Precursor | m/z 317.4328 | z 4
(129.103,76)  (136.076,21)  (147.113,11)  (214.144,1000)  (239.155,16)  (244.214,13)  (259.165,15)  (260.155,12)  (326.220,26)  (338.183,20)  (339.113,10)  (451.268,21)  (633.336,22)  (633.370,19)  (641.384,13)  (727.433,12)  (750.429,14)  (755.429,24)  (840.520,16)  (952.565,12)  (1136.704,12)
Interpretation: RMKTGNKIRY (fairly confident)
Molecular formula: C54H95N19O14S
Precursor mass error: -0.4 ppm
Matched intensity: 6%
Fragment matches: 338.18 y2; 451.27 y3; 750.43 y6; 260.16 a2; 136.08 Y immonium

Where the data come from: The biological material was derived from Homo sapiens. Digestion enzyme: none used. Instrument of acquisition: orbitrap.